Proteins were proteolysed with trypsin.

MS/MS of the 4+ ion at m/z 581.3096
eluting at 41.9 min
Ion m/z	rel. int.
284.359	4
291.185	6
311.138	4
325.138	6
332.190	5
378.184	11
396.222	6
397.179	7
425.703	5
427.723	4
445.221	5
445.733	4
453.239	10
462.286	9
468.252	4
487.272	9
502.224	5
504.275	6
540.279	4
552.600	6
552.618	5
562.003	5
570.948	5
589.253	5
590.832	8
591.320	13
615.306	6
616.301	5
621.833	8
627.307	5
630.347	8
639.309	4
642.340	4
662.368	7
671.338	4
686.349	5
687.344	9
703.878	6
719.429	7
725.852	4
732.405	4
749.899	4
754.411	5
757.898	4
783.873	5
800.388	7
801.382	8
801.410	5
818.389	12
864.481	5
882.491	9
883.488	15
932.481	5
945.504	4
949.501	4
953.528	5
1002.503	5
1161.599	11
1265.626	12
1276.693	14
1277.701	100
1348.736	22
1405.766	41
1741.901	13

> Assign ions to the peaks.
462.286 [y4] | 719.429 [y6 +KE] | 882.491 [y7 +Y] | 953.528 [y8 +A] | 590.832 [y10²⁺ +QV] | 1277.701 [y11 +P] | 1348.736 [y12 +A] | 1405.766 [y13 +G] | 504.275 [b4] | 818.389 [b7 +EAN] | 864.481 [y7-H2O] | 630.347 [y11-H2O²⁺] | 615.306 [b5-H2O] | 616.301 [b5-NH3] | 686.349 [b6-H2O] | 687.344 [b6-NH3] | 800.388 [b7-H2O] | 801.382 [b7-NH3] | 627.307 [b12-NH3²⁺] | 396.222 [APQV internal]

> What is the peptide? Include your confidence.
EFKVEANVGAPQVAYKETITK
Conf.: 0.99

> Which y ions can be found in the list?
y4, y6, y7, y8, y10, y11, y12 and y13.